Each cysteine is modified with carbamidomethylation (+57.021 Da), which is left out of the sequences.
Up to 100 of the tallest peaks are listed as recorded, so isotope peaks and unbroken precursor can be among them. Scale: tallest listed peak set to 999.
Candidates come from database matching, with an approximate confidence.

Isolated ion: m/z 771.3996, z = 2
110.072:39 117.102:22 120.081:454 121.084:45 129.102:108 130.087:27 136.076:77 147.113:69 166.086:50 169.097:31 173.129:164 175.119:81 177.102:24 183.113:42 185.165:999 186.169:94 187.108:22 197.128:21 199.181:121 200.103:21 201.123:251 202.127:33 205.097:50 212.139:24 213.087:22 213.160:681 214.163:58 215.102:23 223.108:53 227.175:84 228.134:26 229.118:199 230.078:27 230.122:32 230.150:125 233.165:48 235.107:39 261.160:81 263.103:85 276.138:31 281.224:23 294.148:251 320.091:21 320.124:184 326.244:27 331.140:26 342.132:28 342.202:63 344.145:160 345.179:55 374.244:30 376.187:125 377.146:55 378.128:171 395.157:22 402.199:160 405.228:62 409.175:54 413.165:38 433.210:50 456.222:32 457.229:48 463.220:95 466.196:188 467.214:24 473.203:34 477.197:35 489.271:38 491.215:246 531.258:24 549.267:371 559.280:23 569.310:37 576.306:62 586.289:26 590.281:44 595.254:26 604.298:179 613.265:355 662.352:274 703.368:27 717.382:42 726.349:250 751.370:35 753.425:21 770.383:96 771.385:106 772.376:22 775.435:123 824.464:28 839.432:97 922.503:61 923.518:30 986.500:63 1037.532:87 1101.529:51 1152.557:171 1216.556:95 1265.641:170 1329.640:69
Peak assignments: a_2 at 185.165, b_2 at 213.160, imm F at 120.081, y_5-CH4SO at 549.267, y_5 at 613.265, y_6-CH4SO at 662.352, y_2 at 294.148, y_6 at 726.349, internal LDDF at 491.215, y_4 at 466.196, internal FGD at 320.124, internal DDF at 378.128, y_10-CH4SO at 1152.557, y_11-CH4SO at 1265.641, y_4-CH4SO at 402.199, internal LDD at 344.145, internal DFI at 376.187, y_2-CH4SO at 230.150, y_7-CH4SO at 775.435, y_1-H2O at 129.102, y_7 at 839.432, y_10 at 1216.556, a_2 iso1 at 186.169, y_9-CH4SO at 1037.532, y_11 at 1329.640, y_1 at 147.113, y_8 at 986.500, internal LLD at 342.202, y_8-CH4SO at 922.503, b_2 iso1 at 214.163, y_3-CH4SO at 345.179, y_3 at 409.175, y_9 at 1101.529, internal IFGD at 433.210, internal LLDD at 457.229, imm F iso1 at 121.084, internal DFII at 489.271, y_2-H2O at 276.138, internal FII at 374.244, b_3 at 326.244, y_1-NH3 at 130.087, b_6 at 703.368, y_5-H2O at 595.254, internal GDM[+15.9949] at 320.091
Candidate: VLLDDFIIFGDM[+15.9949]K - almost certain, 99%
Molecular formula: C72H112N14O21S
Monoisotopic mass: 1540.7847 Da
Error: -0.0 ppm
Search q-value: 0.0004
Order not fixed by the main ion series: V1-L2

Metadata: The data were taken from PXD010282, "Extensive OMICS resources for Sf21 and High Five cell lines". Species in the dataset: Spodoptera frugiperda and Trichoplusia ni. Sample conditions: strain: Sf21; material: cells; extract: tryptic peptides, high pH reversed-phase prefractionated; method: MaxQuant Andromeda peak list, HCD FTMS. Proteins were subjected to digestion with trypsin. Fragment peaks have been charge-reduced to 1+ wherever their charge could be determined.